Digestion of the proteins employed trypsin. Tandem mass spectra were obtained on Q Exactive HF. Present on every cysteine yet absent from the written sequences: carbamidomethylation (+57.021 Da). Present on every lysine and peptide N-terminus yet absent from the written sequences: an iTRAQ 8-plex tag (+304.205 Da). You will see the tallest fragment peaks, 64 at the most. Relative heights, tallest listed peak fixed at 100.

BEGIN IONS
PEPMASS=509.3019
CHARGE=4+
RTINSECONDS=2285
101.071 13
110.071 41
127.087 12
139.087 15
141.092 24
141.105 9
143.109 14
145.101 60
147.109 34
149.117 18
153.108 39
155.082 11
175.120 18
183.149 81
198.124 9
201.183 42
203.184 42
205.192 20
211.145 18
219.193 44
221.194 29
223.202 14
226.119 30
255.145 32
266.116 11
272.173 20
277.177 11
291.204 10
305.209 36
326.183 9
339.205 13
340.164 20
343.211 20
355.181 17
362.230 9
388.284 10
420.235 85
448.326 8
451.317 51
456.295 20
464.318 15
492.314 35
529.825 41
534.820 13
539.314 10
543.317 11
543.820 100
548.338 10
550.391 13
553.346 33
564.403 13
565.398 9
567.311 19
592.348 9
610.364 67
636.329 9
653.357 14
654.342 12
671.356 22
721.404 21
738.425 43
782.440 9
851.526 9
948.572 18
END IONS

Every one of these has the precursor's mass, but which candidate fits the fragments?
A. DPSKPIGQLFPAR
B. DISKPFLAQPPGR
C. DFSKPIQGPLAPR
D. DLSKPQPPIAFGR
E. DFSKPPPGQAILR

Option: C; peptide: DFSKPIQGPLAPR. Matched b and y ions by option: 3 for A, 3 for B, 15 for C, 2 for D and 8 for E.

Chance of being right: 0.99
Marked peaks: 543.820 b4^2+, 420.235 b1, 610.364 y6, 738.425 y7, 553.346 y5, 255.145 y2-NH3, 721.404 y7-NH3, 343.211 y3, 272.173 y2, 456.295 y4, 567.311 b2, 175.120 y1, 948.572 y9, 339.205 int(PIQ), 101.071 imm Q, 534.820 b4-H2O^2+, 654.342 b3, 277.177 y5^2+, 539.314 a2, 592.348 b5^2+, 636.329 b3-H2O, 326.183 y3-NH3, 851.526 y8